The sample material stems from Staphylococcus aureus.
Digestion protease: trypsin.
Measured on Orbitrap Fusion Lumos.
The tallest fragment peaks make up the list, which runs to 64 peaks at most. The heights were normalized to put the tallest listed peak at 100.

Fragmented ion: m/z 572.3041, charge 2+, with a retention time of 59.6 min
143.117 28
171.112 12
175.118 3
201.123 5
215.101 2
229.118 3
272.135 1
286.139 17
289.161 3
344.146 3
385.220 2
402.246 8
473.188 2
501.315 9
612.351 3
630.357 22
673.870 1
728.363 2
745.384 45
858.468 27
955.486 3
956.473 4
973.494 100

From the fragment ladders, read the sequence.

The neutral mass is 1142.594 Da for the 2+ precursor at m/z 572.3041.

From the C-terminus, the y series, with water plus one proton (19.018) as its origin:
y1 175.118: +156.100 = R
y2 289.161: +114.043 = N
y3 402.246: +113.085 = L/I
y4 501.315: +99.069 = V
y5 630.357: +129.042 = E
y6 745.384: +115.027 = D
y7 858.468: +113.084 = L/I
y8 973.494: +115.026 = D
Gap between the last y ion and the whole peptide (MH+): 170.11 = maybe A + V, or G + L/I; order not shown

Reading the b ions from the N-terminus, with a proton (1.007) as the start:
b2 171.112: +170.105 = maybe A + V, or G + L/I; order not shown
b3 286.139: +115.027 = D

Putting the steps together: <gap 170.105>DLDEVLNR. This is not a full sequence. Any L could be I.

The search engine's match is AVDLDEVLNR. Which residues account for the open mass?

170.105: AV, 170.106 by calculation
Calculated mass 1142.593 Da; observed 1142.594 Da.

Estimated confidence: high, 99%
Fragment matches:
- a2, 143.12
- b2, 171.11
- y1, 175.12
- int. DL-CO, 201.12
- int. VD, 215.10
- int. DL, 229.12
- y2-NH3, 272.14
- b3, 286.14
- y2, 289.16
- int. DLD, 344.15
- y3-NH3, 385.22
- y3, 402.25
- int. DLDE, 473.19
- y4, 501.32
- y5-H2O, 612.35
- y5, 630.36
- y6-NH3, 728.36
- y6, 745.38
- y7, 858.47
- y8-H2O, 955.49
- y8-NH3, 956.47
- y8, 973.49